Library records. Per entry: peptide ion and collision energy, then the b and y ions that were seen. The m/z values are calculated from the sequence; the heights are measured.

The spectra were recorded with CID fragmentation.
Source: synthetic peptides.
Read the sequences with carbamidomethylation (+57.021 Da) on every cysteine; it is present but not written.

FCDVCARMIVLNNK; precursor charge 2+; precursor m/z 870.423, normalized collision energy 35
261.156|6[y2] 308.106|5[b2] 375.199|26[y3] 416.241|1[y7++] 423.133|13[b3] 455.189|2[b7++] 488.283|41[y4] 494.292|6[y8++]
520.709|1[b8++] 522.202|6[b4] 529.811|1[y9++] 577.251|5[b9++] 587.351|34[y5] 609.826|4[y10++] 626.785|5[b10++] 659.360|68[y11++]
682.232|4[b5] 683.327|4[b11++] 700.435|10[y6] 716.874|14[y12++] 740.349|7[b12++] 753.269|5[b6] 797.370|11[b13++] 831.476|13[y7]
909.371|13[b7] 987.577|9[y8] 1040.411|13[b8] 1058.614|10[y9] 1153.495|65[b9] 1218.645|14[y10] 1252.563|100[b10] 1317.713|3[y11]
1365.648|65[b11] 1432.740|6[y12] 1479.691|27[b12] 1592.771|1[y13] 1593.733|7[b13]

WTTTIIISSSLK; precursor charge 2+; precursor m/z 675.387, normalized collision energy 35
260.197|5[y2] 288.134|23[b2] 347.229|7[y3] 374.234|1[y7++] 389.182|2[b3] 434.261|24[y4] 481.300|1[y9++] 490.230|4[b4]
521.293|32[y5] 531.824|4[y10++] 582.348|6[y11++] 603.314|21[b5] 634.377|38[y6] 716.398|6[b6] 747.461|100[y7] 829.482|6[b7]
860.545|23[y8] 916.514|5[b8] 961.593|20[y9] 1003.546|4[b9] 1062.641|75[y10] 1090.578|1[b10] 1163.688|5[y11] 1203.662|4[b11]

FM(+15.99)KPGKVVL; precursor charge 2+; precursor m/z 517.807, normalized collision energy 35
231.170|11[y2] 258.181|1[y5++] 289.144|1[b5++] 295.111|22[b2] 330.239|1[y3] 353.191|4[b6++] 370.755|4[y7++] 402.725|10[b7++]
423.206|5[b3] 444.273|6[y8++] 452.260|100[b8++] 458.334|1[y4] 577.280|1[b5] 612.408|33[y6] 705.375|8[b6] 740.503|23[y7]
804.444|8[b7] 887.538|1[y8] 903.512|3[b8]

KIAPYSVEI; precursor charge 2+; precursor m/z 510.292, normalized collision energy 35
242.186|5[b2] 261.145|22[y2] 287.173|1[b5++] 313.223|80[b3] 330.689|1[b6++] 360.213|7[y3] 380.224|4[b7++] 410.276|2[b4]
444.745|74[b8++] 447.245|9[y4] 573.340|13[b5] 610.308|2[y5] 660.372|13[b6] 707.361|100[y6] 759.440|85[b7] 778.398|10[y7]
888.483|86[b8] 891.482|1[y8]

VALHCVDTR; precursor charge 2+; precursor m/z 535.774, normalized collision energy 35
171.113|1[b2] 175.119|1[y1] 211.132|1[b4++] 245.635|1[y4++] 276.167|74[y2] 284.197|1[b3] 291.147|1[b5++] 391.194|2[y3]
394.179|15[y6++] 398.195|1[b7++] 421.256|5[b4] 448.718|1[b8++] 450.721|18[y7++] 486.240|6[y8++] 490.262|4[y4] 581.286|4[b5]
650.293|12[y5] 680.355|3[b6] 787.352|10[y6] 795.382|100[b7] 896.429|1[b8] 900.436|2[y7] 971.473|1[y8]

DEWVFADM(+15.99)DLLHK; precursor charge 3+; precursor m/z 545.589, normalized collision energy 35
199.132|1[y3++] 245.077|11[b2] 284.172|1[y2] 313.187|1[y5++] 397.256|1[y3] 431.156|5[b3] 444.218|2[y7++] 479.737|4[y8++]
510.340|2[y4] 530.225|5[b4] 553.271|6[y9++] 602.805|34[y10++] 625.367|1[y5] 677.293|1[b5] 695.845|100[y11++] 744.827|1[b12++]
748.330|1[b6] 760.366|1[y12++] 772.402|1[y6] 863.357|1[b7] 887.429|1[y7] 958.466|1[y8] 1105.535|1[y9]

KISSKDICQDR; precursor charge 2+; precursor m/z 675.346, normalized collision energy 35
242.186|4[b2] 290.146|3[y2] 329.218|5[b3] 330.190|3[b6++] 346.163|1[y5++] 416.250|4[b4] 418.204|4[y3] 467.724|11[y7++]
511.240|5[y8++] 544.345|28[b5] 554.756|97[y9++] 578.235|33[y4] 611.298|100[y10++] 659.372|21[b6] 691.319|65[y5] 772.456|9[b7]
806.346|94[y6] 932.487|2[b8] 934.441|24[y7] 1021.473|21[y8] 1060.546|3[b9] 1108.505|80[y9] 1175.573|46[b10] 1221.589|14[y10]

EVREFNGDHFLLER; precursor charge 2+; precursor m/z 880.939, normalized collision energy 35
304.162|1[y2] 385.219|2[b3] 417.246|2[y3] 465.246|1[y7++] 474.215|1[b8++] 514.262|2[b4] 530.330|3[y4] 542.744|3[b9++]
550.778|1[y9++] 616.278|6[b10++] 624.312|1[y10++] 661.330|1[b5] 672.820|3[b11++] 677.398|3[y5] 688.833|1[y11++] 729.362|4[b12++]
766.884|2[y12++] 775.373|2[b6] 793.884|3[b13++] 814.457|100[y6] 816.418|91[y13++] 832.395|2[b7] 929.484|16[y7] 947.422|77[b8]
986.505|4[y8] 1084.481|3[b9] 1100.548|3[y9] 1231.549|2[b10] 1247.617|3[y10] 1344.633|2[b11] 1376.659|4[y11] 1457.717|2[b12]
1586.760|6[b13]

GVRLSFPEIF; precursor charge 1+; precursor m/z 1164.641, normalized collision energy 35
408.213|1[y3] 426.282|10[b4] 505.266|7[y4] 513.314|7[b5] 652.334|4[y5] 660.383|5[b6] 739.366|3[y6] 757.436|4[b7]
886.478|100[b8] 999.562|73[b9] 1008.551|6[y8] 1107.620|2[y9]

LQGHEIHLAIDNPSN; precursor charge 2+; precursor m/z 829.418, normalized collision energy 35
299.171|4[b3] 317.146|33[y3] 408.212|2[b7++] 431.188|14[y4] 436.230|2[b4] 500.272|4[b9++] 546.215|6[y5] 547.285|4[y10++]
556.814|5[b10++] 565.273|10[b5] 614.328|8[b11++] 659.299|11[y6] 671.349|27[b12++] 678.357|22[b6] 680.336|12[y12++] 708.847|12[y13++]
719.875|22[b13++] 730.337|21[y7] 763.392|100[b14++] 815.416|21[b7] 843.421|15[y8] 928.500|31[b8] 980.480|13[y9] 999.537|31[b9]
1093.564|7[y10] 1112.621|49[b10] 1222.606|5[y11] 1227.648|46[b11] 1341.691|63[b12] 1359.665|3[y12] 1416.687|7[y13] 1525.776|1[b14]

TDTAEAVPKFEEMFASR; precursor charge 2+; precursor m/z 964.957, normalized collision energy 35
318.130|1[b3] 333.188|1[y3] 389.167|1[b4] 457.235|1[b9++] 480.257|1[y4] 518.209|2[b5] 589.246|6[b6] 595.290|1[b11++]
611.297|4[y5] 621.303|3[y10++] 659.812|1[b12++] 688.315|6[b7] 706.356|3[y12++] 725.332|1[b13++] 740.340|4[y6] 770.877|2[y13++]
785.368|1[b8] 798.866|1[b14++] 806.395|3[y14++] 834.385|2[b15++] 856.919|20[y15++] 869.382|5[y7] 913.463|1[b9] 914.433|2[y16++]
1016.451|5[y8] 1060.531|2[b10] 1144.546|2[y9] 1189.573|1[b11] 1241.598|100[y10] 1318.616|2[b12] 1340.667|9[y11] 1411.704|5[y12]
1449.657|1[b13] 1540.746|2[y13] 1596.725|1[b14] 1611.784|1[y14] 1667.762|1[b15] 1712.831|1[y15] 1754.794|1[b16]

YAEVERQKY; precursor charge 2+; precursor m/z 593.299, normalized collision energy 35
182.081|3[y1] 235.108|53[b2] 297.672|1[y4++] 310.176|11[y2] 362.193|1[y5++] 364.150|51[b3] 411.727|6[y6++] 438.235|4[y3]
438.714|4[b7++] 463.219|14[b4] 476.248|57[y7++] 502.762|64[b8++] 511.767|100[y8++] 723.378|54[y5] 748.362|16[b6] 822.447|49[y6]
876.421|41[b7] 951.489|35[y7] 1004.516|11[b8] 1022.527|6[y8]